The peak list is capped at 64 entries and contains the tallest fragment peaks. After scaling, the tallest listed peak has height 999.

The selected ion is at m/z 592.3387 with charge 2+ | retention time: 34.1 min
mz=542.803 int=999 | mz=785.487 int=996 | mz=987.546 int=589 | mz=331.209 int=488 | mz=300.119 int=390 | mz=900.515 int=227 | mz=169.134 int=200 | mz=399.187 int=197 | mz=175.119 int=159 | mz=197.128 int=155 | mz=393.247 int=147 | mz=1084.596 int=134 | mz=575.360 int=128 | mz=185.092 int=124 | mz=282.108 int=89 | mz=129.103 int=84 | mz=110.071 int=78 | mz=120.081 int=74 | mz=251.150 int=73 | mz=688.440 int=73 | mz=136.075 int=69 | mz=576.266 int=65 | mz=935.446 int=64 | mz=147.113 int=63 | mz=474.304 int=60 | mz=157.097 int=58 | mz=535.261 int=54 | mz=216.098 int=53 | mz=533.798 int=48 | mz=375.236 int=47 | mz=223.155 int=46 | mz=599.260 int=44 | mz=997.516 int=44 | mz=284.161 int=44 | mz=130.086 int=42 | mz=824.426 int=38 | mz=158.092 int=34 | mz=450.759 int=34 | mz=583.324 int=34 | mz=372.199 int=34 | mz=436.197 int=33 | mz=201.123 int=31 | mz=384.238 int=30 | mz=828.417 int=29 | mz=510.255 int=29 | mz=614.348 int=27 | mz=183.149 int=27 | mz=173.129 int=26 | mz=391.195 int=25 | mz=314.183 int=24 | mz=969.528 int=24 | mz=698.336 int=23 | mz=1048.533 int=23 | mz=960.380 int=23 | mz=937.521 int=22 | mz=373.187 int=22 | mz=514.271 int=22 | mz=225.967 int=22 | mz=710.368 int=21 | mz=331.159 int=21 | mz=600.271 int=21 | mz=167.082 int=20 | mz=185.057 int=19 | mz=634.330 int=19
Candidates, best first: {"VPSDPLTVTVR": "99%"}
Mods: none | Chemical formula: C52H90N14O17 | Calculated monoisotopic mass: 1182.6608 Da | Precursor error: +1.7 ppm | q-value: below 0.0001 | Neutral mass: 1182.663 Da
Fragment matches: y10++ = 542.803, y7+ = 785.487, y9+ = 987.546, int PSD = 300.119, y8+ = 900.515, a2+ = 169.134, b4+ = 399.187, y1+ = 175.119, b2+ = 197.128, y7++ = 393.247, y10+ = 1084.596, int PS = 185.092, int PSD-H2O = 282.108, y6+ = 688.440, y4+ = 474.304, int PS-CO = 157.097, y10-H2O++ = 533.798, y3+ = 375.236, b3+ = 284.161, y1-NH3+ = 158.092, y8++ = 450.759, int TV = 201.123, y7-H2O++ = 384.238, int PSDPL = 510.255, int TV-CO = 173.129, y9-H2O+ = 969.528, b7+ = 710.368, int PS-H2O = 167.082

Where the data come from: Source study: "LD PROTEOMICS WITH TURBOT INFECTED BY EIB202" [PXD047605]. The biological source of the sample is Scophthalmus maximus. Protein digestion was performed with trypsin. Spectra from Q Exactive HF, fragmentation method HCD.